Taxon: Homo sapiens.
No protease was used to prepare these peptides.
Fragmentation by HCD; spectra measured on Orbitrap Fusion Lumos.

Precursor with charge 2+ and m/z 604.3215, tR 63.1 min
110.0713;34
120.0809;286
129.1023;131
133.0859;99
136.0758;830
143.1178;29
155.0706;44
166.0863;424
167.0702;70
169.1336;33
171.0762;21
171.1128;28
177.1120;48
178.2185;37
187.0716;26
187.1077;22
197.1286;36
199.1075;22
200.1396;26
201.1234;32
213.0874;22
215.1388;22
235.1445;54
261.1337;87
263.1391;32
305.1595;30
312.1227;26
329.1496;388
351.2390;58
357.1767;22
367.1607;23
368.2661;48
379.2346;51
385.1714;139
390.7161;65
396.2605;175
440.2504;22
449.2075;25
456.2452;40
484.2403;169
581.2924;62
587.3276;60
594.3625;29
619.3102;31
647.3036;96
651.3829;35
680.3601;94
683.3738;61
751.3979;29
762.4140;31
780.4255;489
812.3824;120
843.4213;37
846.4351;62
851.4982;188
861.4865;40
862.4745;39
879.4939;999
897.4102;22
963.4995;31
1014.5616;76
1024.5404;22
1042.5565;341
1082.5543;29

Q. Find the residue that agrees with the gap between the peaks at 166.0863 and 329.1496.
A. Observed 163.0633, residue mass 163.0633, matched to tyrosine (Y).

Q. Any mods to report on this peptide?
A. Negative.

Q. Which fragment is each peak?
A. 120.08 -> imm F, 136.08 -> imm Y, 166.09 -> y_1, 169.13 -> internal-PV-CO, 171.11 -> internal-PT-CO, 187.07 -> internal-GE, 197.13 -> internal-PV, 199.11 -> internal-PT, 200.14 -> b_2, 235.14 -> internal-VY-CO, 263.14 -> internal-VY, 329.15 -> y_2, 368.27 -> a_4, 379.23 -> b_4-NH3, 385.17 -> internal-PTGE, 390.72 -> b_8++, 396.26 -> b_4, 440.25 -> b_9++, 484.24 -> internal-PTGEV, 581.29 -> internal-PVPTGE, 594.36 -> b_6, 647.30 -> internal-PTGEVY, 651.38 -> b_7, 762.41 -> b_8-H2O, 780.43 -> b_8, 812.38 -> y_7, 851.50 -> a_9, 861.49 -> b_9-H2O, 862.47 -> b_9-NH3, 879.49 -> b_9, 1014.56 -> a_10, 1024.54 -> b_10-H2O, 1042.56 -> b_10

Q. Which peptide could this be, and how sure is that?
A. KAPVPTGEVYF
Estimated probability: 0.99

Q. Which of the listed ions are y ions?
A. y1, y2 and y7.